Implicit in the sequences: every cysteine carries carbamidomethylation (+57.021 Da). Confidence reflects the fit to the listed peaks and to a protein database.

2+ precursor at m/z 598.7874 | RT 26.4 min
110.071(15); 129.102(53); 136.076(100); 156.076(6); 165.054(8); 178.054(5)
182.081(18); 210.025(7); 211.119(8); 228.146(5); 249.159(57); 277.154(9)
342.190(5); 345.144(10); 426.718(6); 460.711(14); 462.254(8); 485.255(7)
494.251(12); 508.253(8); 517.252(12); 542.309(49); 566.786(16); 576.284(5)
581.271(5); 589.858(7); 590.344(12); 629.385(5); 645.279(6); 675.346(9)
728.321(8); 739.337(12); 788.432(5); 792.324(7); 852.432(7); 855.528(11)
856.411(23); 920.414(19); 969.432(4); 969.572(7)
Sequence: YLKM[Oxidation]KGDYY
Estimated confidence: very strong
Alternatives: none found
Mods: oxidation on M4; Calculated monoisotopic mass: 1195.5583 Da; Mass error: +1.6 ppm; Observed mass: 1195.560 Da; Residues the ladder does not order: K5-D7
Marked peaks:
110.071(15) [n/a]; 129.102(53) [n/a]; 136.076(100) [immonium Y]; 156.076(6) [n/a]; 165.054(8) [n/a]; 178.054(5) [n/a]
182.081(18) [y1]; 210.025(7) [n/a]; 211.119(8) [n/a]; 228.146(5) [n/a]; 249.159(57) [a2]; 277.154(9) [b2]
342.190(5) [n/a]; 345.144(10) [y2]; 426.718(6) [b7(2+)]; 460.711(14) [y7(2+)]; 462.254(8) [n/a]; 485.255(7) [y8-CH4SO(2+)]
494.251(12) [n/a]; 508.253(8) [b8(2+)]; 517.252(12) [y8(2+)]; 542.309(49) [n/a]; 566.786(16) [parent-CH4SO(2+)]; 576.284(5) [n/a]
581.271(5) [n/a]; 589.858(7) [n/a]; 590.344(12) [n/a]; 629.385(5) [n/a]; 645.279(6) [y5]; 675.346(9) [n/a]
728.321(8) [y6-CH4SO]; 739.337(12) [n/a]; 788.432(5) [b7-CH4SO]; 792.324(7) [y6]; 852.432(7) [b7]; 855.528(11) [n/a]
856.411(23) [n/a]; 920.414(19) [y7]; 969.432(4) [n/a]; 969.572(7) [n/a]

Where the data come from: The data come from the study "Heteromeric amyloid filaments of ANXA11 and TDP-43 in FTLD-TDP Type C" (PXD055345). The sample originates from Homo sapiens. Recorded for this sample: material: prefrontal cortex, sarkosyl-insoluble filament extract; clinical group: FTLD-TDP type C; extract: sarkosyl-insoluble, chymotrypsin digest; fraction: 2. The digest was prepared with chymotrypsin. Precursors were fragmented using HCD; instrument: Q Exactive Plus.